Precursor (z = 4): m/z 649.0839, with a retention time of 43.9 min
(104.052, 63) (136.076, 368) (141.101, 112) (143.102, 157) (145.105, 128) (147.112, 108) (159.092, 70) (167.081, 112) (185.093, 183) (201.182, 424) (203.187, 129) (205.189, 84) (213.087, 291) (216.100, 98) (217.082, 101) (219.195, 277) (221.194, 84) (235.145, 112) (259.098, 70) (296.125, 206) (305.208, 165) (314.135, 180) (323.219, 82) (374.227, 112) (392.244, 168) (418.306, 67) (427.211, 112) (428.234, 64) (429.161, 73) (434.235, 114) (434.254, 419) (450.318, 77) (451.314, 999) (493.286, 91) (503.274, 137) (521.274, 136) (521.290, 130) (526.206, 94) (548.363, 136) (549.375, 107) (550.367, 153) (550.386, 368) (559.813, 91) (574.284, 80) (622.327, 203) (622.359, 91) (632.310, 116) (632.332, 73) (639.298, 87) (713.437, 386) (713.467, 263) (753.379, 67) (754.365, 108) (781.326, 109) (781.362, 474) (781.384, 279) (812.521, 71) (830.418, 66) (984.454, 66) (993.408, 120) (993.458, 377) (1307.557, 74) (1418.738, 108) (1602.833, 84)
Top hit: [iTRAQ8plex]-ESEMPDPSELFTNVYVK[iTRAQ8plex]
Confidence: confident
Modified residues: an iTRAQ 8-plex tag on the N-terminus and an iTRAQ 8-plex tag on K17; Chemical formula: C102[13C]14H181N25[15N]2O37S; Calculated monoisotopic mass: 2592.3243 Da; Explained intensity: 46%; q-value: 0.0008; Neutral mass: 2592.306 Da
Annotated peaks:
(104.052, 63)[imm. M] (136.076, 368)[imm. Y] (141.101, 112)[unassigned] (143.102, 157)[unassigned] (145.105, 128)[unassigned] (147.112, 108)[unassigned] (159.092, 70)[unassigned] (167.081, 112)[unassigned] (185.093, 183)[unassigned] (201.182, 424)[unassigned] (203.187, 129)[unassigned] (205.189, 84)[unassigned] (213.087, 291)[unassigned] (216.100, 98)[unassigned] (217.082, 101)[unassigned] (219.195, 277)[unassigned] (221.194, 84)[unassigned] (235.145, 112)[unassigned] (259.098, 70)[unassigned] (296.125, 206)[int PSE-H2O] (305.208, 165)[unassigned] (314.135, 180)[int PSE] (323.219, 82)[unassigned] (374.227, 112)[unassigned] (392.244, 168)[unassigned] (418.306, 67)[unassigned] (427.211, 112)[unassigned] (428.234, 64)[unassigned] (429.161, 73)[int DPSE] (434.235, 114)[unassigned] (434.254, 419)[b1] (450.318, 77)[unassigned] (451.314, 999)[y1] (493.286, 91)[a2] (503.274, 137)[b2-H2O] (521.274, 136)[unassigned] (521.290, 130)[b2] (526.206, 94)[unassigned] (548.363, 136)[unassigned] (549.375, 107)[unassigned] (550.367, 153)[unassigned] (550.386, 368)[y2] (559.813, 91)[unassigned] (574.284, 80)[int PSELF] (622.327, 203)[a3] (622.359, 91)[unassigned] (632.310, 116)[b3-H2O] (632.332, 73)[unassigned] (639.298, 87)[int PDPSEL] (713.437, 386)[y3] (713.467, 263)[unassigned] (753.379, 67)[a4] (754.365, 108)[unassigned] (781.326, 109)[unassigned] (781.362, 474)[b4] (781.384, 279)[unassigned] (812.521, 71)[y4] (830.418, 66)[unassigned] (984.454, 66)[unassigned] (993.408, 120)[unassigned] (993.458, 377)[b6] (1307.557, 74)[unassigned] (1418.738, 108)[unassigned] (1602.833, 84)[unassigned]

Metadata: The analysed material came from Arachis hypogaea. Sample details: run type: fraction series; material: shell; extract: high-pH reversed-phase peptide fraction; itraq channels: mixed treatment conditions. Digested with trypsin. Instrument: TripleTOF 5600.